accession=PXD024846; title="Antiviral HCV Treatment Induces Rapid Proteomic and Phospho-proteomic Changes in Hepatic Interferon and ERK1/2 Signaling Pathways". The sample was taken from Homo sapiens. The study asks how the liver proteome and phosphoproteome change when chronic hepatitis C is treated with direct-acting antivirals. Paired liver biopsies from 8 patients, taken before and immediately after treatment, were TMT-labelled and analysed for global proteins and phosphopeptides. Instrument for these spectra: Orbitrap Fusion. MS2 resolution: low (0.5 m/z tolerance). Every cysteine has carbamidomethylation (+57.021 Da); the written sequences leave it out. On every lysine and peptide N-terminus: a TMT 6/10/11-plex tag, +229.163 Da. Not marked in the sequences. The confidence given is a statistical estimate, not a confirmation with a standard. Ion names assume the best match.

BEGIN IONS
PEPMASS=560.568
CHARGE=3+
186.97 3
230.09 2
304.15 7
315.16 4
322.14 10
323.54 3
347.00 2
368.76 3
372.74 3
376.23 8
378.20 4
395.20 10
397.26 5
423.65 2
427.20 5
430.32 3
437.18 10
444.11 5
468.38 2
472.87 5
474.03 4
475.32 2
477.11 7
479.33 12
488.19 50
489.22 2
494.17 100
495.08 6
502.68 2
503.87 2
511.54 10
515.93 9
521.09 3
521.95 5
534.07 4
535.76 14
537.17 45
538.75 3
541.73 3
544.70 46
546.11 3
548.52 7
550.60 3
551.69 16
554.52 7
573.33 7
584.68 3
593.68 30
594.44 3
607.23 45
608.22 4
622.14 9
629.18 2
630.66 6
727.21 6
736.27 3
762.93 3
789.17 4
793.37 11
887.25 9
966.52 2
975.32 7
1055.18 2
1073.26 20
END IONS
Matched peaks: y2 (322.14); y3 (437.18); y4 (494.17); y5 (607.23); y6 (736.27); y6^2 (368.76); y7 (793.37); b4 (727.21); b5 (887.25); b7 (1073.26); b7^2 (537.17); b8^2 (593.68); b9^2 (622.14); b2-H3PO4 (427.20); b4-H3PO4 (629.18); b5-H3PO4^2 (395.20); b6-H3PO4^2 (423.65); b7-H3PO4 (975.32); b7-H3PO4^2 (488.19); b8-H3PO4^2 (544.70); b8-H2O^2 (584.68); b9-H3PO4^2 (573.33); y4 isotope (495.08); y5 isotope (608.22)
Match: S(ph)QSDCGELGDFR (confidence 0.70) or SQS(ph)DCGELGDFR (confidence 0.30)
The fragments leave the site open.